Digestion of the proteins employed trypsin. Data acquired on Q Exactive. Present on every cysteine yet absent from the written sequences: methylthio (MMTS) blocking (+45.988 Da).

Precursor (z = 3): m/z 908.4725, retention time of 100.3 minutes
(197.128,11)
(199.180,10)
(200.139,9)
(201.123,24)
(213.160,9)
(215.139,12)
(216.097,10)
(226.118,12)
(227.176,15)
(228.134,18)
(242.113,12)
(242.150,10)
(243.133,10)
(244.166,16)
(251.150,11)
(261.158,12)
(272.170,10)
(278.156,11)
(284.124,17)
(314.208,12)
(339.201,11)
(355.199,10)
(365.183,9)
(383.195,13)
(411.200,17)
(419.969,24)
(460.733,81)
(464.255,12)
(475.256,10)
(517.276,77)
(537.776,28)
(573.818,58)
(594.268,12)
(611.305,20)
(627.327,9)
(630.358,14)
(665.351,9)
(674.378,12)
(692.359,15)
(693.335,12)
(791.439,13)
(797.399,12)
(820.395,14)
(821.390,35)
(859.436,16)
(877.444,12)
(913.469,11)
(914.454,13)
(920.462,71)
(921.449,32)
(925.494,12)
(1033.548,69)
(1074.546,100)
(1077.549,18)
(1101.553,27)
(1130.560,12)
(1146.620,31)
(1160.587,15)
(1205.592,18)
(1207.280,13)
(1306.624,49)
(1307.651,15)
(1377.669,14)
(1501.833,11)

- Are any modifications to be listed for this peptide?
  Modifications to report: none.

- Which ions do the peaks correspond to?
  internal IL-CO	199.180
internal LN-CO	200.139
internal LS	201.123
internal VI	213.160
internal IL	227.176
internal LN	228.134
b2	251.150
y2	278.156
internal PAD	284.124
internal LLS	314.208
y3	365.183
internal PADV	383.195
b7++	411.200
b8++	460.733
y4	464.255
b9++	517.276
y10++	537.776
b10++	573.818
b5	594.268
internal PADVLD	611.305
b11++	630.358
b12-NH3++	665.351
y6	692.359
b6	693.335
y7	791.439
b7	821.390
b8	920.462
b9	1033.548
y10	1074.546
b10	1146.620
y11	1205.592
y12	1306.624
y13	1377.669

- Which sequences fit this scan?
  HLNNDVQVILLSATMPADVLDVSMK (0.99)

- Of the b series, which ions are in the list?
  b2, b5, b6, b7, b8, b9, b10 and b11.

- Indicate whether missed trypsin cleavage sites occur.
  None.